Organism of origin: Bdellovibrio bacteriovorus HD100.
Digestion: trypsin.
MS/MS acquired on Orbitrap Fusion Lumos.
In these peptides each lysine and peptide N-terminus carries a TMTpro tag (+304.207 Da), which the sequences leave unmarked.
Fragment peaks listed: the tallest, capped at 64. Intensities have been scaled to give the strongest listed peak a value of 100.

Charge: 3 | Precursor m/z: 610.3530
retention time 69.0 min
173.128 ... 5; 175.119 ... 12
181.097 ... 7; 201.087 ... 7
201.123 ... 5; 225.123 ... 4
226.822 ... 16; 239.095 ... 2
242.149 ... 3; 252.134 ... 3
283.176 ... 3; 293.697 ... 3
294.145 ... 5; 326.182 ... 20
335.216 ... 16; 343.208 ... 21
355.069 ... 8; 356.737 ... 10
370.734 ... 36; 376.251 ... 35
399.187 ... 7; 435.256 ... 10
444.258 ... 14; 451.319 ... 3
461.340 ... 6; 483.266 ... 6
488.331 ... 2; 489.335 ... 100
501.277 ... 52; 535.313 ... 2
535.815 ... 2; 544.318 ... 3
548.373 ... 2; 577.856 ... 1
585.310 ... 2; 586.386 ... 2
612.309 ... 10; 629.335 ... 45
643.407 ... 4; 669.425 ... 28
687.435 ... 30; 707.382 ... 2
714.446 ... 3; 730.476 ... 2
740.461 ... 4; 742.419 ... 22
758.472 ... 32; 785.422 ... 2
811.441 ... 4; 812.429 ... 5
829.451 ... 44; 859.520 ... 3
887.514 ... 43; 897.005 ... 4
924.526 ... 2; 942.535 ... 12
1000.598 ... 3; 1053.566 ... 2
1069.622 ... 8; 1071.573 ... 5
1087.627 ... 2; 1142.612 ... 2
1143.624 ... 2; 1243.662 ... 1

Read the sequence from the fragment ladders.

Precursor (3+) at m/z 610.3530: neutral mass 1828.037 Da.

Reading the y ions from the C-terminus, with water plus a proton (19.018) as the start:
y1 175.119: +156.101 = R
y3 343.208: +168.089 = maybe A + P; order not shown
y4 444.258: +101.050 = T
y5 501.277: +57.019 = G
y6 629.335: +128.058 = Q
y7 742.419: +113.084 = L/I
y8 829.451: +87.032 = S
y9 942.535: +113.084 = L/I
y10 1071.573: +129.038 = E
y11 1142.612: +71.039 = A
y12 1243.662: +101.050 = T
Spacing between the final y ion and MH+: 585.38 = a gap, not read here

Reading from the N-terminal end, the b series starts at a proton (1.007):
b1 376.251: +375.244 = A with the terminal +304.21
b2 489.335: +113.084 = L/I
b3 586.386: +97.051 = P
b4 687.435: +101.049 = T
b5 758.472: +71.037 = A
b6 887.514: +129.042 = E
b7 1000.598: +113.084 = L/I
b8 1087.627: +87.029 = S

These singly charged ions give only part of the sequence: ALPTAELSLQGT{168.089}R. Mass does not tell L from I, so L stands for either.

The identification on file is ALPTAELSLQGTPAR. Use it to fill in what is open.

168.089: PA, 168.090 by calculation
The whole peptide comes to 1828.038 Da, against 1828.037 measured.

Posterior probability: 99%
Fragment assignments: y1 175.12 | y3 343.21 | y4 444.26 | y5 501.28 | y6 629.34 | y7 742.42 | y8 829.45 | y9 942.54 | y10 1071.57 | y11 1142.61 | y12 1243.66 | b1 376.25 | b2 489.34 | b3 586.39 | b4 687.44 | b5 758.47 | b6 887.51 | b7 1000.60 | b8 1087.63 | y3-NH3 326.18 | y5-H2O 483.27 | y6-NH3 612.31 | y8-H2O 811.44 | y8-NH3 812.43 | y9-H2O 924.53 | y10-H2O 1053.57 | b4-H2O 669.43 | b5-H2O 740.46 | b8-H2O 1069.62 | a2 461.34 | a5 730.48 | a6 859.52 | internal LS-CO 173.13 | internal AE 201.09 | internal LS 201.12 | internal LQ 242.15 | internal PTAE 399.19 | y11 M+1 1143.62